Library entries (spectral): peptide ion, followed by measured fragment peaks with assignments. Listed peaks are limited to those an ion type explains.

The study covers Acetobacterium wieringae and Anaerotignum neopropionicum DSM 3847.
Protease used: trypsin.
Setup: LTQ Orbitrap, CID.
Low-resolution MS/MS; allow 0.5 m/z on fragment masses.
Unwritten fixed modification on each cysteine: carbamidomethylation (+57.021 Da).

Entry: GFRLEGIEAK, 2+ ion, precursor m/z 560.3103
218.2	15	y2
329.3	9	y3-H2O
456.3	3	b4-H2O
474.5	12	b4
550.9	76	p-H2O++
603.4	15	b5
660.4	5	b6
773.5	16	b7
874.5	6	a8
902.5	100	b8
903.7	2	b8 isotope
945.6	3	a9
973.5	34	b9
Match probability: 99%

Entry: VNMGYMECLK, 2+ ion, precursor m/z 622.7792
214.1	27	b2
260.2	12	y2
345.3	19	b3
516.3	46	y8++
565.0	32	b5
573.2	27	y9++
613.6	95	p-H2O++
679.2	11	b6-NH3
680.3	99	y5
843.3	54	y6
900.3	100	y7
1031.3	93	y8
1145.3	10	y9
Match probability: 99%

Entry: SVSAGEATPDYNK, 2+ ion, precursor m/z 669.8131
261.1	6	y2
424.3	5	y3
513.3	22	b6-H2O
531.3	12	b6
567.9	21	y11-H2O++
576.8	48	y11++
584.2	22	b7-H2O
602.3	12	b7
636.4	100	y5
637.3	6	y5 isotope
660.8	80	p-H2O++
703.4	23	b8
737.4	64	y6
808.4	58	y7
919.5	5	y8-H2O
937.4	13	y8
994.5	47	y9
1065.5	19	y10
1078.4	11	b11
1152.5	33	y11
Match probability: 99%

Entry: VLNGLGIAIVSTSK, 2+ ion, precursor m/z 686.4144
422.3	74	y4
504.3	23	y5-NH3
521.5	72	y5
537.3	73	b6-NH3
667.4	62	b7
677.1	93	p-H2O++
705.5	65	y7
875.5	100	y9
Match probability: 99%